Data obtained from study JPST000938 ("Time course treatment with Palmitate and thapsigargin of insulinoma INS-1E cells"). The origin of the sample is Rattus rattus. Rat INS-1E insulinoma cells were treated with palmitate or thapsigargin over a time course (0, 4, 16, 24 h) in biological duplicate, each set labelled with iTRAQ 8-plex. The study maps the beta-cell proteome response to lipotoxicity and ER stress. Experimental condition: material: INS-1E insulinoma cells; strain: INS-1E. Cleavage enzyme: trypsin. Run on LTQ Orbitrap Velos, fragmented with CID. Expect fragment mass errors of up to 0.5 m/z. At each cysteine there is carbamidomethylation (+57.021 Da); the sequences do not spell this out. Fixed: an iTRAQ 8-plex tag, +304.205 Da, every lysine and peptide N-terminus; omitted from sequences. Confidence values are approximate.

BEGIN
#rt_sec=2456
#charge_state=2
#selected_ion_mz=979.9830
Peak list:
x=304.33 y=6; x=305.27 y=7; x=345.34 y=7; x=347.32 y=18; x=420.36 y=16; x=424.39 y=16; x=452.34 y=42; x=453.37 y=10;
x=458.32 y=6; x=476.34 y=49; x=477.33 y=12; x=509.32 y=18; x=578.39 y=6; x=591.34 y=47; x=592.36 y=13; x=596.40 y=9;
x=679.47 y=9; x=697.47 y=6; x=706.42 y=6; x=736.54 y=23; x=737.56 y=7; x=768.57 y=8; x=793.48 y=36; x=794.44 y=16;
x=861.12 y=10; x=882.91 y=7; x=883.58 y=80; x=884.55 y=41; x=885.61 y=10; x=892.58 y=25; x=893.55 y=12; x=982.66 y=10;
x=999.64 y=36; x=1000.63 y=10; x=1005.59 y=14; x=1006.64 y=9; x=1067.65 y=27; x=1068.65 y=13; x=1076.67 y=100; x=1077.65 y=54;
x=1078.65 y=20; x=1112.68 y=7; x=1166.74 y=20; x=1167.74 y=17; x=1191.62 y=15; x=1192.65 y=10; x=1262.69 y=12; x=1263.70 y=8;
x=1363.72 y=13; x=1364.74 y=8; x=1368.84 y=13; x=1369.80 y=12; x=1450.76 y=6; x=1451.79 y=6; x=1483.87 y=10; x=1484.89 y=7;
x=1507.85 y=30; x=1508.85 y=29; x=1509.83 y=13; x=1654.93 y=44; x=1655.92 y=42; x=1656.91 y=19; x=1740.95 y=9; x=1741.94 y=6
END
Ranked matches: {"FGSTADALVSDDEATR": "confident"}
Modifications: only the fixed ones | Elemental formula: C75[13C]7H131N22[15N]O32 | Bonds covered: 13 of 15 | Observed mass: 1957.951 Da | Order not shown by the fragments: A14-R16
Peak identities: 347.32 y3 | 424.39 a1 | 452.34 b1 | 453.37 b1 13C | 458.32 y4-18 | 476.34 y4 | 477.33 y4 13C | 509.32 b2 | 578.39 b3-18 | 591.34 y5 | 592.36 y5 13C | 596.40 b3 | 679.47 b4-18 | 697.47 b4 | 706.42 y6 | 768.57 b5 | 793.48 y7 | 794.44 y7 13C | 883.58 b6 | 884.55 b6 13C | 892.58 y8 | 893.55 y8 13C | 1005.59 y9 | 1006.64 y9 13C | 1067.65 b8 | 1068.65 b8 13C | 1076.67 y10 | 1077.65 y10 13C | 1166.74 b9 | 1167.74 b9 13C | 1191.62 y11 | 1192.65 y11 13C | 1262.69 y12 | 1263.70 y12 13C | 1363.72 y13 | 1364.74 y13 13C | 1368.84 b11 | 1369.80 b11 13C | 1450.76 y14 | 1451.79 y14 13C | 1483.87 b12 | 1484.89 b12 13C | 1507.85 y15 | 1508.85 y15 13C